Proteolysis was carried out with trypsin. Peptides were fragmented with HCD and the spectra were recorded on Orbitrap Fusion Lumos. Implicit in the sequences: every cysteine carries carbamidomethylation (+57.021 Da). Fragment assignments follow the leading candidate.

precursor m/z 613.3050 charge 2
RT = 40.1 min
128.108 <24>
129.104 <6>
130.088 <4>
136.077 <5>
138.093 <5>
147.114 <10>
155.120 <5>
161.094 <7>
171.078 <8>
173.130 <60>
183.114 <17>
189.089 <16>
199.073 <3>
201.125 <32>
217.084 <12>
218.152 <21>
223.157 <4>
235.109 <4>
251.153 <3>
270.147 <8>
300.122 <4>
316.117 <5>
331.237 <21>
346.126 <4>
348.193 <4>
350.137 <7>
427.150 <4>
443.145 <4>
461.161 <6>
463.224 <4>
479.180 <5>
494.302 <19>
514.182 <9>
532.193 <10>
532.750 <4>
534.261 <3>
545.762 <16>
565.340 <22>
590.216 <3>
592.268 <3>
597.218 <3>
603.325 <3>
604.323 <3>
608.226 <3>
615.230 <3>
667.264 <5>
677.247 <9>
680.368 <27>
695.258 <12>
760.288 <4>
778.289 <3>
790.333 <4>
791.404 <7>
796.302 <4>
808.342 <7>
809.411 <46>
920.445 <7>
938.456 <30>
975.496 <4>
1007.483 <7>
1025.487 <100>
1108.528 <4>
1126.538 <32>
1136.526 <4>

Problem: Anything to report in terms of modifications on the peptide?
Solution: No.

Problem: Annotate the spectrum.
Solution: 129.104 -> y1-H2O; 130.088 -> y1-NH3; 136.077 -> immonium Y; 147.114 -> y1; 161.094 -> int(TS-CO); 171.078 -> int(TS-H2O); 173.130 -> a2; 183.114 -> b2-H2O; 189.089 -> int(TS); 199.073 -> int(SE-H2O); 201.125 -> b2; 217.084 -> int(SE); 218.152 -> y2; 235.109 -> int(AY); 270.147 -> b3-H2O; 316.117 -> int(EDA); 331.237 -> y3; 346.126 -> int(SEE); 348.193 -> int(AYL); 350.137 -> int(DAY); 463.224 -> int(DAYL); 479.180 -> int(EDAY); 494.302 -> y4; 565.340 -> y5; 680.368 -> y6; 791.404 -> y7-H2O; 809.411 -> y7; 920.445 -> y8-H2O; 938.456 -> y8; 1007.483 -> y9-H2O; 1025.487 -> y9; 1108.528 -> y10-H2O; 1126.538 -> y10

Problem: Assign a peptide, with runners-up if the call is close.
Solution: {"VTSEEDAYLAK": "99%"}

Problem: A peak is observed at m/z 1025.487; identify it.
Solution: The identity of the m/z 1025.487 peak is y9: the last 9 residues (SEEDAYLAK), charge 1+.

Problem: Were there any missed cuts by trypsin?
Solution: None.